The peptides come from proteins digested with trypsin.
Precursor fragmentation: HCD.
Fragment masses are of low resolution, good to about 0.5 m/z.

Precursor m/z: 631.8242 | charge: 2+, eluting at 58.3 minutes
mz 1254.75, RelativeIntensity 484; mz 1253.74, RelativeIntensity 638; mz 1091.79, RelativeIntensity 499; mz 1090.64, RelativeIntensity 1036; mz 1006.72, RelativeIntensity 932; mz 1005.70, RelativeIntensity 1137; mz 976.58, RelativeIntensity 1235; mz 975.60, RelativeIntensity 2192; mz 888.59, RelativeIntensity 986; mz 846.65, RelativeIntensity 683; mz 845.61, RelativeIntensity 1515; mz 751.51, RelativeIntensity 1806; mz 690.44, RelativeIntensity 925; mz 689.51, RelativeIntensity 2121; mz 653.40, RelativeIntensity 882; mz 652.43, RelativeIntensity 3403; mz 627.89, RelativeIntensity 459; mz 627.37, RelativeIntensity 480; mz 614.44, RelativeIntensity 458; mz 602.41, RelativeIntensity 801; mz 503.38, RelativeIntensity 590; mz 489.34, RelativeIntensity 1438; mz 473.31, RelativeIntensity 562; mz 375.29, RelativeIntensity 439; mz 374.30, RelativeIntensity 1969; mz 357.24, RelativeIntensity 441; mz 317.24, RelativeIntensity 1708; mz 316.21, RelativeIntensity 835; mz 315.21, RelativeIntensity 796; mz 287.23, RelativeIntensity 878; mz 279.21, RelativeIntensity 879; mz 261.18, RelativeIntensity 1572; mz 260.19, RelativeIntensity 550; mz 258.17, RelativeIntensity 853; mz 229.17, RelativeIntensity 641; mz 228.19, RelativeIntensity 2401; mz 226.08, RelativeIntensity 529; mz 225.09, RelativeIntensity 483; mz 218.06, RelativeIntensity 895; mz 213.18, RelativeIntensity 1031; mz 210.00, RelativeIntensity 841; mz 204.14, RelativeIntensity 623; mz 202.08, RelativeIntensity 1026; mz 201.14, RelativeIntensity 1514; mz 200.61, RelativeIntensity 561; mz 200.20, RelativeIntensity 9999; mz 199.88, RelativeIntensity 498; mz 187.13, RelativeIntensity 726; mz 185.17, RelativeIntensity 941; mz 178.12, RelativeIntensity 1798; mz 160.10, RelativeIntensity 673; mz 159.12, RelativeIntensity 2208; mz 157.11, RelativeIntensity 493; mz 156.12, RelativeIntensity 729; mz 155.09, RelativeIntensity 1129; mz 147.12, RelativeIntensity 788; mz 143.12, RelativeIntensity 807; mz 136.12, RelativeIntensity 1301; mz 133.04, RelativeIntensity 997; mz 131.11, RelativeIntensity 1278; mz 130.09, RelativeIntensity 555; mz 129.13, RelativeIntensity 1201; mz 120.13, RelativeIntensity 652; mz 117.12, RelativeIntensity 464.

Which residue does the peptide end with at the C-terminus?
Lysine, symbol K.

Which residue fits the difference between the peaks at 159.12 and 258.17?
Peak-to-peak difference 99.05; matches valine (V), residue mass 99.07.

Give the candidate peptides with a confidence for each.
1) SAVC(+57.02)GVSLDIGGK, probability 99%

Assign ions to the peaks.
b2: 159.12
y7: 689.51
y4: 374.30
y3: 261.18
y9: 845.61
y5: 489.34
a2: 131.11
y1-H2O: 129.13
y10: 1005.70
y7 13C: 690.44
b3: 258.17
y6: 602.41
y1: 147.12
y2-NH3: 187.13
y9 13C: 846.65
y2: 204.14
y10++: 503.38
y4-NH3: 357.24
y4 13C: 375.29

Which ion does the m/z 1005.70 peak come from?
m/z 1005.70 is y10: the last 10 residues (CGVSLDIGGK), charge 1+.

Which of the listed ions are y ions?
y1, y2, y3, y4, y5, y6, y7, y9 and y10.

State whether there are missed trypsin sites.
Count: 0.

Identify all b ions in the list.
b2 and b3.